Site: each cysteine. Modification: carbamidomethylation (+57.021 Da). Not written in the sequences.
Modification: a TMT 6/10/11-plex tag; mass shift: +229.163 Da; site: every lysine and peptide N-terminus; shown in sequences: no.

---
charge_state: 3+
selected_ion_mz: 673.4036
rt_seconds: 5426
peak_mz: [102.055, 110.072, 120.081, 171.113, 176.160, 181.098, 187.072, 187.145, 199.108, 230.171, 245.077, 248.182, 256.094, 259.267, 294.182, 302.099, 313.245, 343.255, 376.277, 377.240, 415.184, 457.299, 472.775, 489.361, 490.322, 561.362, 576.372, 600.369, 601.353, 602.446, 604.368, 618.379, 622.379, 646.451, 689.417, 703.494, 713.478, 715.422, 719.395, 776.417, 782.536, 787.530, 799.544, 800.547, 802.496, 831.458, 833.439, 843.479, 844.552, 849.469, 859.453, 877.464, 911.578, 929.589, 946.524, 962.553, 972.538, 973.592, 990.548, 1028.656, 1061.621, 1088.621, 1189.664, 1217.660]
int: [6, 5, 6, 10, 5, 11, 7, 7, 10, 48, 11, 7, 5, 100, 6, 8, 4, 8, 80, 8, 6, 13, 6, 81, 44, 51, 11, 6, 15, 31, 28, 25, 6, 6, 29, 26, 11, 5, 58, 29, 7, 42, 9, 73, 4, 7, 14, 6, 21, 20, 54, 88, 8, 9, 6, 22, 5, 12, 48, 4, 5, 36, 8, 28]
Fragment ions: 376.277 y1+, 489.361 y2+, 602.446 y3+, 703.494 y4+, 800.547 y5+, 929.589 y6+, 1028.656 y7+, 343.255 b1+, 457.299 b3+, 604.368 b4+, 719.395 b5+, 776.417 b6+, 877.464 b7+, 990.548 b8+, 782.536 y5-H2O+, 911.578 y6-H2O+, 859.453 b7-H2O+, 972.538 b8-H2O+, 576.372 a4+, 849.469 a7+, 962.553 a8+, 171.113 int. PT-CO, 181.098 int. PT-H2O, 199.108 int. PT, 102.055 Imm-E, 120.081 Imm-F, 230.171 whole tag
Best match: LGGFN(deam)GTIVEPTILK (prob. 0.99)
Modifications: deamidation on N5 | Calculated monoisotopic mass: 2017.1865 Da | Error: +1.2 ppm | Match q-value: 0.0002 | Source protein: Benzaldehyde dehydrogenase YfmT (yfmT, O06478) | Organism: Bacillus subtilis | Observed mass: 2017.189 Da | Order not fixed by the main ion series: none

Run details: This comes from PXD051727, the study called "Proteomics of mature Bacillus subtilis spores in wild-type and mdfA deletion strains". Sample: Bacillus subtilis PY79. Experimental condition: strain: PY79; material: mature spores; extract: high pH reversed-phase peptide fraction; fraction: 5. Enzyme used for proteolysis: trypsin. The instrument used was Orbitrap Fusion.